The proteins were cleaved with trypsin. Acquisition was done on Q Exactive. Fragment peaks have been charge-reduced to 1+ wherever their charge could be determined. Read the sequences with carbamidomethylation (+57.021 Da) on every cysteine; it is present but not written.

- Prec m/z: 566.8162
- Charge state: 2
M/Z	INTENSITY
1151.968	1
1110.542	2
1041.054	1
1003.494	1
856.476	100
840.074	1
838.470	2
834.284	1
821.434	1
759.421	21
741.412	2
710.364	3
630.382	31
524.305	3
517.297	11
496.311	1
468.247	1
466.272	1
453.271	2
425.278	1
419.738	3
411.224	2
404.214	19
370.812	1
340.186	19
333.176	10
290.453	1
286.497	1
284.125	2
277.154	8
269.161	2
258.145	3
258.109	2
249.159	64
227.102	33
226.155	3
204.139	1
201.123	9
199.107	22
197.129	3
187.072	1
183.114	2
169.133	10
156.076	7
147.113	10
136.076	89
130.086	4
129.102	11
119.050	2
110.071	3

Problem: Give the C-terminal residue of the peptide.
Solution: K = lysine.

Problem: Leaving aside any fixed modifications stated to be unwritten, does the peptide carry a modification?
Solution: No, none to report.

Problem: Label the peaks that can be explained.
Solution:
- y1 +K, 147.113
- y3 +GE, 333.176
- y4 +A, 404.214
- y5 +L, 517.297
- y6 +L, 630.382
- y7 +E, 759.421
- y8 +P, 856.476
- b2 +YL, 277.154
- y1-H2O, 129.102
- y1-NH3, 130.086
- y2-H2O, 258.145
- y7-H2O, 741.412
- y8-H2O, 838.470
- y8-H2O^2, 419.738
- a2, 249.159
- internal GE, 187.072
- internal PE-CO, 199.107
- internal PE, 227.102
- internal AGE, 258.109
- internal LPE, 340.186
- internal LPEL, 453.271
- internal PELLA, 524.305
- immonium Y, 136.076

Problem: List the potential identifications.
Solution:
1. YLPELLAGEK [99%]

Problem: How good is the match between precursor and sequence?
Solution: The calculated value is m/z 566.8161, and the resulting error is +0.2 ppm.

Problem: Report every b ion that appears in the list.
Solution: b2.

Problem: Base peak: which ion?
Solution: Ion y8 is the peak at m/z 856.476: the last 8 residues (PELLAGEK), charge 1+.

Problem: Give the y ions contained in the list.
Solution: y1, y3, y4, y5, y6, y7 and y8.